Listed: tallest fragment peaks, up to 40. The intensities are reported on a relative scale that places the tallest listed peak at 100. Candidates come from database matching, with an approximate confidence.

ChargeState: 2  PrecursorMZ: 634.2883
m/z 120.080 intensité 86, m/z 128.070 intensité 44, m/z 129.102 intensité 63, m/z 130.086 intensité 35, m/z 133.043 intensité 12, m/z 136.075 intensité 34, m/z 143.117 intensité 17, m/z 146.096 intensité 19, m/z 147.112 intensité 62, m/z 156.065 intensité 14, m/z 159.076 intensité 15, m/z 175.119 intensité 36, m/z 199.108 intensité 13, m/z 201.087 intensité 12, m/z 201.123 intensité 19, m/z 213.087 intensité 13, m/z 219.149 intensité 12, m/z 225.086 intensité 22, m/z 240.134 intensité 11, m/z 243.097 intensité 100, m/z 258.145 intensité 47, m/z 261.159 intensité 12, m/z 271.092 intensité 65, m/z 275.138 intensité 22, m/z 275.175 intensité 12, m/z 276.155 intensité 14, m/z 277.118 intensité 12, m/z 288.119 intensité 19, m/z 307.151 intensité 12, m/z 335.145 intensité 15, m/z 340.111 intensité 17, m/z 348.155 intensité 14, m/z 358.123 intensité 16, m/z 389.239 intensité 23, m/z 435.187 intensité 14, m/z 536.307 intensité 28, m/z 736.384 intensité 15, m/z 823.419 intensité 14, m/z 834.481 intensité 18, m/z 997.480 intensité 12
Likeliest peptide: [Delta:H(2)C(2)]-EDSSSAEFLEK - 0.90
Modified residues: an acetaldehyde adduct on the N-terminus | Precursor error: +0.4 ppm | Matched intensity: 72% | Bonds covered: 9 of 10 | Source protein: Sorting nexin-1 (SNX1, Q13596) | Position in protein: 227-237 | Order taken from the database: A6-E7
What each peak is: y1 147.112; y2 276.155; y3 389.239; y4 536.307; y6 736.384; y7 823.419; y9 997.480; b1 156.065; b2 271.092; b3 358.123; y1-18 129.102; y1-17 130.086; y2-18 258.145; b3-18 340.111; a1 128.070; a2 243.097; SA internal 159.076; AE internal 201.087; FL internal 261.159; EF internal 277.118; SAE internal 288.119; AEF internal 348.155; SAEF internal 435.187; imm. F 120.080

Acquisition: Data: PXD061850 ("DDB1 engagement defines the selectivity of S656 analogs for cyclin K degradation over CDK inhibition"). The sample analysed here came from Homo sapiens. Recorded for this sample: strain: OCI-AML5; material: cells. Cleavage enzyme: trypsin. How were the spectra acquired? On Q Exactive HF, using HCD.